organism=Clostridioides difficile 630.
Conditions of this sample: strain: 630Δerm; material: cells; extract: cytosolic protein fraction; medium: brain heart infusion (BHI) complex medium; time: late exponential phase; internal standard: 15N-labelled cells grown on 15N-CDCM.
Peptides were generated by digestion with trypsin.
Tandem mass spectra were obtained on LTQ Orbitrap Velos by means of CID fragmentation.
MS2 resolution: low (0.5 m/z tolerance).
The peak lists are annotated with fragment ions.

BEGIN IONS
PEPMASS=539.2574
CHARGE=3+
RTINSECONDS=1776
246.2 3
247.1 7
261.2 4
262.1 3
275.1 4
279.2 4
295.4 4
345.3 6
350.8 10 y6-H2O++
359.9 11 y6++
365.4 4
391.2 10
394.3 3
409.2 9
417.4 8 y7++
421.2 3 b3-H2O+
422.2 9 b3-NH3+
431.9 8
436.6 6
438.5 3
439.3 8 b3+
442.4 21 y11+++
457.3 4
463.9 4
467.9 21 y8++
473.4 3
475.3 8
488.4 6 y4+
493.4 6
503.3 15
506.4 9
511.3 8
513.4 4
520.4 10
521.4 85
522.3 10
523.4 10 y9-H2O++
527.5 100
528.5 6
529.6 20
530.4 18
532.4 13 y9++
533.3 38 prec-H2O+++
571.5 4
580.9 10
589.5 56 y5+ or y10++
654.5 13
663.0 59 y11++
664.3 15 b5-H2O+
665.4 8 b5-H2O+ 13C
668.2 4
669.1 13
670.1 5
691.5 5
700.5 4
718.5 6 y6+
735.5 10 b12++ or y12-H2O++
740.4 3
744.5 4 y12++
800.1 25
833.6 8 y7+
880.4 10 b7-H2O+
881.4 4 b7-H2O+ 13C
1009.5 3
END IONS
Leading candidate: QYFNETDETVNKK (almost certain)
Elemental formula: C70H106N18O26
Monoisotopic mass: 1614.7526 Da
Bond coverage: 8 of 12
Protein's organism: Clostridioides difficile
Order not fixed by the main ion series: E8-T9, V10-K13